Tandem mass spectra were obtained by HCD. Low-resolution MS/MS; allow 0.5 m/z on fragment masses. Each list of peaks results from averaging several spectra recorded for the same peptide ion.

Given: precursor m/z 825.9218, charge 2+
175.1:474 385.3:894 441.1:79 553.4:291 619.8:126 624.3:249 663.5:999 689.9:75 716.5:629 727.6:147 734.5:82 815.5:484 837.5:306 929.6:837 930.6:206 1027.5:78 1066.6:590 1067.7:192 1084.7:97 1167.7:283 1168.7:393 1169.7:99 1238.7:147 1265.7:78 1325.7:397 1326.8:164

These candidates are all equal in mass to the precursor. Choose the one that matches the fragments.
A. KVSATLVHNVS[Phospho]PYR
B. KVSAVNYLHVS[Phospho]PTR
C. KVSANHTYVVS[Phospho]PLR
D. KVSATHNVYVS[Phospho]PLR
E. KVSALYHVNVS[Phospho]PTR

KVSATHNVYVS[Phospho]PLR (D).

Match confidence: 99%
Ion assignments: 663.5 is y12-H3PO4^2; 385.3 is y3; 929.6 is y8-H3PO4; 716.5 is y6-H3PO4; 1066.6 is y9-H3PO4; 815.5 is y7-H3PO4; 175.1 is y1; 1325.7 is y12-H3PO4; 1168.7 is b11-H3PO4; 837.5 is b8; 553.4 is y5-H3PO4; 1167.7 is y10-H3PO4; 624.3 is b6; 930.6 is y8-H3PO4 M+1; 1067.7 is y9-H3PO4 M+1; 1326.8 is y12-H3PO4 M+1; 1238.7 is y11-H3PO4; 619.8 is y11-H3PO4^2; 1169.7 is b11-H3PO4 M+1; 1027.5 is y8; 689.9 is b13-H3PO4^2